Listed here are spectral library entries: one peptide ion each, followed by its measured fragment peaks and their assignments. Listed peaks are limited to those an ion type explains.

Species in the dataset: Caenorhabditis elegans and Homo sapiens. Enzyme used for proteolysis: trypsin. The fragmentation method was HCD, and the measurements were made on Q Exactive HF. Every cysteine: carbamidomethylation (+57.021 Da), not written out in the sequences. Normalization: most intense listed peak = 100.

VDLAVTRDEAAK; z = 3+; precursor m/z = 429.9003
102.055|9 = E immonium;
129.102|93 = y1-H2O;
130.086|71 = y1-NH3;
147.112|100 = y1;
187.107|44 = a2;
200.139|10 = y2-H2O;
201.123|90 = y2-NH3;
215.102|46 = b2;
218.150|29 = y2;
289.185|14 = y3;
300.153|14 = internal DLA;
400.223|8 = y4-H2O;
418.227|6 = y4;
480.761|7 = y9²⁺;
672.326|11 = y6-NH3;
790.403|16 = y7;
889.468|19 = y8;
960.508|23 = y9
Match probability: 99%

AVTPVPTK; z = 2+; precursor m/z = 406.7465
70.065|14 = P immonium;
72.081|95 = V immonium;
74.060|18 = T immonium;
84.081|10 = K-NH3 immonium;
129.102|12 = y1-H2O;
130.086|6 = y1-NH3;
143.118|100 = a2;
147.113|22 = y1;
171.112|55 = b2;
248.160|7 = y2;
298.177|5 = internal VTP;
327.203|3 = y3-H2O;
345.212|70 = y3;
444.280|6 = y4;
450.270|3 = b5-H2O;
541.330|9 = y5
Match probability: 99%